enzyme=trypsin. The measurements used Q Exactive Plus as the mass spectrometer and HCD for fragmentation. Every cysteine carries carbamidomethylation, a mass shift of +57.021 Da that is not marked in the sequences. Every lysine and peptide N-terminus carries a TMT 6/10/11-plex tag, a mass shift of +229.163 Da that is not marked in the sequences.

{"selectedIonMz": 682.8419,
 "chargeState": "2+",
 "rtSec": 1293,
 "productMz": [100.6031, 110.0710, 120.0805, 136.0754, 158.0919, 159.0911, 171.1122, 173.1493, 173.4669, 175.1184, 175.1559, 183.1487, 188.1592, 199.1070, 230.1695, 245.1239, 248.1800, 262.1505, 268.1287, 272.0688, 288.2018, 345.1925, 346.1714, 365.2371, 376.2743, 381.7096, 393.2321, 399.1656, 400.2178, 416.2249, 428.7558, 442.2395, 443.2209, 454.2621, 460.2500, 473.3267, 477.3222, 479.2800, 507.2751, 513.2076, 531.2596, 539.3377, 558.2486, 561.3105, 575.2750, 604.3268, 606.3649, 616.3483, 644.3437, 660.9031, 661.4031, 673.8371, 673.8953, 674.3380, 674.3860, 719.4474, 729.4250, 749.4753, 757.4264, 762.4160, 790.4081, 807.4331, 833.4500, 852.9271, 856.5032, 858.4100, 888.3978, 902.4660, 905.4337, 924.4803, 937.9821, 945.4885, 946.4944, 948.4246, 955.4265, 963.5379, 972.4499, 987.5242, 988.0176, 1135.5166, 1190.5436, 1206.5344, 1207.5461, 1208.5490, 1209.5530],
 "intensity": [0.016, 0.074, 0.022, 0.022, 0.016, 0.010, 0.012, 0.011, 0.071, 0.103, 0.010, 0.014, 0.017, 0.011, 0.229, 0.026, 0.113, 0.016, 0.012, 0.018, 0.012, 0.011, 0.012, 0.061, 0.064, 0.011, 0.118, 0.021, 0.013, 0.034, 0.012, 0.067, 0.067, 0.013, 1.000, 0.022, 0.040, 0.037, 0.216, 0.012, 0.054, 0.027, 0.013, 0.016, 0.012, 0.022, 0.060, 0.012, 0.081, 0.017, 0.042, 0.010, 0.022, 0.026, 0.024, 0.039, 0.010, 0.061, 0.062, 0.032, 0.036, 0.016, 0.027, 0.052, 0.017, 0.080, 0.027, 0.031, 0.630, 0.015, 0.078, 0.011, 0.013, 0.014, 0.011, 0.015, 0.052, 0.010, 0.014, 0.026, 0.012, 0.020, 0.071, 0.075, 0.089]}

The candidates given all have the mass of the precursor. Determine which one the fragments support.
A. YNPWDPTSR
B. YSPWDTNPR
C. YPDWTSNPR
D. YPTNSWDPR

A
The b and y ion matches total 11 for A, 4 for B, 3 for C and 3 for D.

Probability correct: 99%
What each peak is: 136.0754 = Y immonium | 158.0919 = y1-NH3 | 159.0911 = W immonium | 171.1122 = internal PT-CO | 175.1184 = y1 | 199.1070 = internal PT | 230.1695 = tag ion | 245.1239 = y2-NH3 | 262.1505 = y2 | 346.1714 = y3-NH3 | 365.2371 = a1 | 393.2321 = b1 | 399.1656 = internal PWD | 442.2395 = y4-H2O | 443.2209 = y4-NH3 | 460.2500 = y4 | 479.2800 = a2 | 507.2751 = b2 | 513.2076 = internal NPWD | 558.2486 = y5-NH3 | 575.2750 = y5 | 604.3268 = b3 | 673.8371 = precursor-H2O^2 | 762.4160 = a4 | 790.4081 = b4 | 858.4100 = y7 | 888.3978 = b5-NH3 | 905.4337 = b5 | 955.4265 = y8-NH3 | 972.4499 = y8